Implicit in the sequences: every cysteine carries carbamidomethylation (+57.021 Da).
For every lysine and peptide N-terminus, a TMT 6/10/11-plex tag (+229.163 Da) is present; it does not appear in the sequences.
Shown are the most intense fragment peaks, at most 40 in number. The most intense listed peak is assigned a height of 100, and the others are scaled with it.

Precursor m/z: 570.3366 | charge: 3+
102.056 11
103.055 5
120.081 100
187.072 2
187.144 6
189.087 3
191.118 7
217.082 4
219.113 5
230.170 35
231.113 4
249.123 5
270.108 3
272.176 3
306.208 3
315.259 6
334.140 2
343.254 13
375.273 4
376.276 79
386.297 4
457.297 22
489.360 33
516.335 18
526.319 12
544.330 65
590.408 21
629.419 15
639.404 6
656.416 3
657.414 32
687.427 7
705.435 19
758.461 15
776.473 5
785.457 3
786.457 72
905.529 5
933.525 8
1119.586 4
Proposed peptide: LNSIEFADTIK
Match probability: 99%
Intensity explained: 94%
Backbone bonds with an ion: 10 of 10
Protein match: Transferrin receptor protein 1 (Tfrc, Q62351)
Location: 137-147
Organism: Mus musculus
Interpreted peaks:
- immonium F, 120.081
- y1, 376.276
- b5, 786.457
- b3, 544.330
- whole tag, 230.170
- y2, 489.360
- b4, 657.414
- b2, 457.297
- y3, 590.408
- y4, 705.435
- a3, 516.335
- a4, 629.419
- y5-H2O, 758.461
- b1, 343.254
- b3-H2O, 526.319
- immonium E, 102.056
- b6, 933.525
- internal FA-CO, 191.118
- y4-H2O, 687.427
- b4-H2O, 639.404
- a1, 315.259
- y5, 776.473
- internal FA, 219.113
- y6-H2O, 905.529
- internal DT, 217.082
- b8, 1119.586
- internal DT-CO, 189.087
- internal FAD, 334.140
- internal AD, 187.072

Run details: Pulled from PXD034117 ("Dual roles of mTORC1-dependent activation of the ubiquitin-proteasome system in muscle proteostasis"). organism=Mus musculus. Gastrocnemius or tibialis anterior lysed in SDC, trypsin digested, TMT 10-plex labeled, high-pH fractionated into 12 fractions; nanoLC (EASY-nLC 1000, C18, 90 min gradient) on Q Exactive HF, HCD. Conditions of this sample: material: skeletal muscle. Proteins were digested with trypsin. Spectra from Q Exactive HF.